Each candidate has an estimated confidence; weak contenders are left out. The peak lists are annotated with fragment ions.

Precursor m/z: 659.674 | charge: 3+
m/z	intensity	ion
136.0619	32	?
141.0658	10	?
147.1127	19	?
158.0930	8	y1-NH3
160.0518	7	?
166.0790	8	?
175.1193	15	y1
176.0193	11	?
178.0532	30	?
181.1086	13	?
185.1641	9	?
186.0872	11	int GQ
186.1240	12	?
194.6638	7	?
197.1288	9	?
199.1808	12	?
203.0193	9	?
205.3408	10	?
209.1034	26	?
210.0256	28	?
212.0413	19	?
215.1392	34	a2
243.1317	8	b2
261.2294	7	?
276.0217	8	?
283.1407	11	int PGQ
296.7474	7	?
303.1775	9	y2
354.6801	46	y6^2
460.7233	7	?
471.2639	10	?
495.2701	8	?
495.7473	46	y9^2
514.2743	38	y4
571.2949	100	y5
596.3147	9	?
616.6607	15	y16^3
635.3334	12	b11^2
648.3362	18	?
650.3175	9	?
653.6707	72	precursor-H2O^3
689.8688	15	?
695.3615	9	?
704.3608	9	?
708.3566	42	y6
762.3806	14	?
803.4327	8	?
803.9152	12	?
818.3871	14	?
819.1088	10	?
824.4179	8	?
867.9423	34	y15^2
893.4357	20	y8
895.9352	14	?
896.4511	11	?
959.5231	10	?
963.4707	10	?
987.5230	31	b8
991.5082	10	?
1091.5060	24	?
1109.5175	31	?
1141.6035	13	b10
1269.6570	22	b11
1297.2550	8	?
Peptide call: ELEKRPYAPGQHGPNQR (prob. 0.99)
Mods: none; Monoisotopic mass: 1975.9977 Da; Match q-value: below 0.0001; From protein: Small ribosomal subunit protein uS4 (rpsD, P66562); Residues whose order the peaks leave open: E3-A8, P14-N15

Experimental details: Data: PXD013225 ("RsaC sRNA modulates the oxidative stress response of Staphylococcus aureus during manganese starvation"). The sample derives from Staphylococcus aureus. Sample details: material: cytoplasmic proteins; method: label-free nanoLC-MS/MS. Protein digestion was performed with trypsin.